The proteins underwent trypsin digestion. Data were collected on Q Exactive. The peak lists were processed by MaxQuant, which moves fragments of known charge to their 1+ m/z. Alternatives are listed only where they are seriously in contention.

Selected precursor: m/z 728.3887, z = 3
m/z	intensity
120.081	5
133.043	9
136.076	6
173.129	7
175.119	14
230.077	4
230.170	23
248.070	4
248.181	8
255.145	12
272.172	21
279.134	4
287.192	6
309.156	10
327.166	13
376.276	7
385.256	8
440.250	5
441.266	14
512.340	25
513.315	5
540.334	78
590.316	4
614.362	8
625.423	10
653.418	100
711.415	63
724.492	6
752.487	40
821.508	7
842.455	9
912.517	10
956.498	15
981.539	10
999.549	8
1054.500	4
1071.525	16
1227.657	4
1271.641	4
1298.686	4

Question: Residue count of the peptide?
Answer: Number of residues: 18.

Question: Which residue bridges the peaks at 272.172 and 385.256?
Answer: The difference is 113.084, which corresponds to leucine or isoleucine (L/I), residue mass 113.084.

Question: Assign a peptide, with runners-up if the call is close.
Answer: [TMT6plex]-GPGVLVC[Carbamidomethyl]SIDNMPTQLPR
Conf.: 99%

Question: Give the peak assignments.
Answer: 133.04 (immonium C(cam)); 175.12 (y1); 230.08 (DN internal); 230.17 (intact tag); 248.07 (C[Carbamidomethyl]S internal); 255.15 (y2-NH3); 272.17 (y2); 287.19 (b1); 309.16 (PTQ-H2O internal); 327.17 (PTQ internal); 385.26 (y3); 440.25 (PTQL internal); 441.27 (b3); 512.34 (a4); 513.32 (y4); 540.33 (b4); 614.36 (y5); 625.42 (a5); 653.42 (b5); 711.42 (y6); 724.49 (a6); 752.49 (b6); 842.46 (y7); 912.52 (b7); 956.50 (y8); 981.54 (b8-H2O); 999.55 (b8); 1054.50 (y9-NH3); 1071.53 (y9); 1227.66 (b10); 1271.64 (y11)

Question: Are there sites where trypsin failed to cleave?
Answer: The peptide contains none.